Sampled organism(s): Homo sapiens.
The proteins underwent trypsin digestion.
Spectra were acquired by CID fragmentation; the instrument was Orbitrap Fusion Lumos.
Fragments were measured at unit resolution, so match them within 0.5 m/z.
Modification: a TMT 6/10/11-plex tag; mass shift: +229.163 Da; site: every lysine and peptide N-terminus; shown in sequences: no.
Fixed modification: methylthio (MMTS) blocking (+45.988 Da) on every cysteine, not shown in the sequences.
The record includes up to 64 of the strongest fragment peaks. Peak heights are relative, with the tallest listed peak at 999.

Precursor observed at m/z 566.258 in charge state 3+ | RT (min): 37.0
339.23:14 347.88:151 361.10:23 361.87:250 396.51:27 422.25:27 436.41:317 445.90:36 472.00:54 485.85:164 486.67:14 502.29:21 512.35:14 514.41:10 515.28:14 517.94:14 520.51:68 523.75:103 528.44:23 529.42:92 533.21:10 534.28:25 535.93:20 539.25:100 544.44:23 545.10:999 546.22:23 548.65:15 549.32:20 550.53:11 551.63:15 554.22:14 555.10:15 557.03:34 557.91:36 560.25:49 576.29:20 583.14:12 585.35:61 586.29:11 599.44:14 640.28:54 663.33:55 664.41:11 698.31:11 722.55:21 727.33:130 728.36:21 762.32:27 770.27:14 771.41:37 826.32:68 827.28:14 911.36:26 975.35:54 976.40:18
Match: IGQGHCVSGM[Oxidation]GM[Oxidation]GR
Conf.: secure
Molecular formula: C63[13C]4H114N21[15N]O21S4; Monoisotopic mass: 1695.7516 Da; Protein: Fibrillin-1 (FBN1, P35555); Residues: 2681-2694; Residues whose order the peaks leave open: I1-Q3, G4-H5, M10-R14
Ions assigned: 640.28 [y6], 727.33 [y7], 826.32 [y8], 975.35 [y9], 528.44 [b3], 722.55 [b5], 361.87 [b5²⁺], 436.41 [b6²⁺], 485.85 [b7²⁺], 529.42 [b8²⁺], 557.91 [b9²⁺], 728.36 [y7 iso1], 827.28 [y8 iso1], 976.40 [y9 iso1]